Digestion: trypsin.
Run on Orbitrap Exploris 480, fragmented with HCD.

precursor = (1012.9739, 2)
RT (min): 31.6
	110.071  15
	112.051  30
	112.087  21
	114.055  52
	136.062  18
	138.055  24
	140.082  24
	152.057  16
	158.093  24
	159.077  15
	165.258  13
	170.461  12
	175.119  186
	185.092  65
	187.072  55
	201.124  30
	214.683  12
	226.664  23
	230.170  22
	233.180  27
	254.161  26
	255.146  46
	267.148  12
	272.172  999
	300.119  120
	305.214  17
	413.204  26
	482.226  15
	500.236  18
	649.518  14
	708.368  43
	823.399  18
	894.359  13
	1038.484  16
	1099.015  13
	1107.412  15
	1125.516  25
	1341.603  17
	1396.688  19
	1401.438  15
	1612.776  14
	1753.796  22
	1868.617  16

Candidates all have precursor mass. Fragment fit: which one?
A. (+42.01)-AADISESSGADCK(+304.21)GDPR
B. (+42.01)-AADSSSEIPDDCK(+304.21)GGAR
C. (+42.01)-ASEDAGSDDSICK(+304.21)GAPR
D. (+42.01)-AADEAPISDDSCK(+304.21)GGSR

It's A: (+42.01)-AADISESSGADCK(+304.21)GDPR. Tally of matched b and y ions: 9 for A, 4 for B, 4 for C and 4 for D.

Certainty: 99%
Fragment ions:
y1 +R 175.119
y2 +P 272.172
y11 1396.688
b1 +(+42.01)-A 114.055
b2 +A 185.092
b3 +D 300.119
b4 +I 413.204
b5 +S 500.236
b15 1753.796
y1-NH3 158.093
y2-H2O 254.161
y2-NH3 255.146
b5-H2O 482.226
internal AD-CO 159.077
internal AD 187.072
internal IS 201.124
internal DCK(+304.21)G 708.368
Imm-R-NH3 112.087
cleaved tag 305.214